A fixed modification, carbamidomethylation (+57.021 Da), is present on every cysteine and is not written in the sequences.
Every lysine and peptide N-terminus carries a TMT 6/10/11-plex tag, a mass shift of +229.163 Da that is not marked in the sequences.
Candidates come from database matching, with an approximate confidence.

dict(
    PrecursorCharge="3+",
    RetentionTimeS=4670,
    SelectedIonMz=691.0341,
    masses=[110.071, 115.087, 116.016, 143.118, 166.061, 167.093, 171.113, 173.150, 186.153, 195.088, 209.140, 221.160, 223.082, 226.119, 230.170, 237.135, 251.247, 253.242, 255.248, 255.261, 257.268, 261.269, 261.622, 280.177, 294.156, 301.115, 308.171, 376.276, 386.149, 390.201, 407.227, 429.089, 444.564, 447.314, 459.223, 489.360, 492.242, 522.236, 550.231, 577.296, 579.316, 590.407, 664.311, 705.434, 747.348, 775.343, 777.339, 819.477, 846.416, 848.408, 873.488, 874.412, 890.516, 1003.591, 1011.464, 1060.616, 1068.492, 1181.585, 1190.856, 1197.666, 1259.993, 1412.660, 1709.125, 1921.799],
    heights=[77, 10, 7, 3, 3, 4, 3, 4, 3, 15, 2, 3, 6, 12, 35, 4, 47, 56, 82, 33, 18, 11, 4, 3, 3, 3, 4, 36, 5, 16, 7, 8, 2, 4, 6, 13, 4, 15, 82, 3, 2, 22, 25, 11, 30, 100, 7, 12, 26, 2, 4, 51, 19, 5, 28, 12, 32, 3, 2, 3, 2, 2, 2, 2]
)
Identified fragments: 110.071 is imm H; 143.118 is int GI-CO; 167.093 is int HG-CO; 171.113 is int GI; 195.088 is int HG; 209.140 is int VH-CO; 226.119 is int PQ; 230.170 is tag ion; 237.135 is int VH; 294.156 is int VHG; 301.115 is int AND; 308.171 is int HGI; 376.276 is y1+; 386.149 is int CPQ; 390.201 is b1+; 489.360 is y2+; 522.236 is a2+; 550.231 is b2+; 590.407 is y3+; 705.434 is y4+; 747.348 is a4+; 775.343 is b4+; 819.477 is y5+; 846.416 is a5+; 848.408 is b13++; 873.488 is y6-NH3+; 874.412 is b5+; 890.516 is y6+; 1003.591 is y7+; 1011.464 is b6+; 1060.616 is y8+; 1068.492 is b7+; 1181.585 is b8+
Best candidate: CCPQVHGIANDTIK
Conf.: 0.99
Other possibilities: none
Mods: only the fixed ones; Chemical formula: C82[13C]8H149N23[15N]2O26S2; Precursor error: +2.3 ppm; Explained intensity: 65%; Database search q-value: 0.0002; From protein: Histidine ammonia-lyase (A0A3Q2DZE0); Position in protein: 399-412; Taxon: Cyprinodon variegatus; Precursor neutral mass: 2070.080 Da

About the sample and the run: This one is from Cyprinodon variegatus. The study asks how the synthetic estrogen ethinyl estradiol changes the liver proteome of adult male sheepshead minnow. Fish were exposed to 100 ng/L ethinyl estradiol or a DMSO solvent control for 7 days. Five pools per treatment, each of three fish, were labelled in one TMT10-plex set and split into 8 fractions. The sample: run type: fraction series; material: liver; sex: male; TMT mix: 5 ethinyl estradiol 100 ng/L pools and 5 solvent control (DMSO) pools; time: 7 days exposure. The protease here was trypsin. MS used: LTQ Orbitrap Elite.